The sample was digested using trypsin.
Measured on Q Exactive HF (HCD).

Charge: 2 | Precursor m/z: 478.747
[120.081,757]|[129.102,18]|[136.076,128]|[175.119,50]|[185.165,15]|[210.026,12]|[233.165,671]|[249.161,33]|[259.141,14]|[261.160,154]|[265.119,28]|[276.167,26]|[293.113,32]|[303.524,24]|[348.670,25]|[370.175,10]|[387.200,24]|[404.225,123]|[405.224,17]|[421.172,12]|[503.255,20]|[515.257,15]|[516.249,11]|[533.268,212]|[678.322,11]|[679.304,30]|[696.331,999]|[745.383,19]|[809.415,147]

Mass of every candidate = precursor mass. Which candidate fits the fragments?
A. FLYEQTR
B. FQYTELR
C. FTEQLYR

Option A.

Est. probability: 99%
What each peak is: 696.33 (y5) | 120.08 (immonium F) | 233.17 (a2) | 533.27 (y4) | 261.16 (b2) | 809.42 (y6) | 136.08 (immonium Y) | 404.23 (y3) | 175.12 (y1) | 293.11 (internal YE) | 679.30 (y5-NH3) | 265.12 (internal YE-CO) | 276.17 (y2) | 348.67 (y5^2) | 387.20 (y3-NH3) | 515.26 (y4-H2O) | 259.14 (y2-NH3) | 421.17 (internal YEQ) | 678.32 (y5-H2O)